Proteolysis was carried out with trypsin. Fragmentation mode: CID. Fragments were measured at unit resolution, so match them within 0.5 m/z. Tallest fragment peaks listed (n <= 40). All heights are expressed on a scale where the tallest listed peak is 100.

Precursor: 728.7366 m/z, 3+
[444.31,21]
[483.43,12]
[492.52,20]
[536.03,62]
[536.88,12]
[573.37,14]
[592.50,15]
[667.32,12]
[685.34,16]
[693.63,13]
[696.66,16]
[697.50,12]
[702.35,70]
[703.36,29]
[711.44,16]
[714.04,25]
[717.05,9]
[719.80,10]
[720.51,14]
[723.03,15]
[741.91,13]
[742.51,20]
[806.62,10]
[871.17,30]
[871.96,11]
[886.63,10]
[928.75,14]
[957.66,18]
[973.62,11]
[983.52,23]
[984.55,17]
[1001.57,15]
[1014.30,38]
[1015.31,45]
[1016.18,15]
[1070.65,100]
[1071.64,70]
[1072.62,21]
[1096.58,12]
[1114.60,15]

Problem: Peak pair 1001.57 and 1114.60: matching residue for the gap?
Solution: The observed gap, 113.03, agrees with the residue mass of leucine or isoleucine (L/I), 113.08.

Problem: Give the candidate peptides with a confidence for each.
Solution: (tmt)-VDEEPTTLPSGEAK(tmt)PR
Confidence in the match: almost certain

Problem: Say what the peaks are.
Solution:
886.63: y6
973.62: y7
1070.65: y8
536.03: y8++
592.50: y9++
693.63: y11++
741.91: y12++
806.62: y13++
871.17: y14++
928.75: y15++
444.31: b2
573.37: b3
702.35: b4
1001.57: b7
1114.60: b8
983.52: b7-H2O
1096.58: b8-H2O
723.03: p-H2O+++
703.36: b4 isotope
984.55: b7-H2O isotope
1071.64: y8 isotope

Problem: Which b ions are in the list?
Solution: b2, b3, b4, b7 and b8.

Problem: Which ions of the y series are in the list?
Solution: y6, y7, y8, y9, y11, y12, y13, y14 and y15.

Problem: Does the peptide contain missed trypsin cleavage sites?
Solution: It has none.

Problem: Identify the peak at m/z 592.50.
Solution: That's y9++ at m/z 592.50, in other words the last 9 residues (LPSGEAKPR), charge 2+.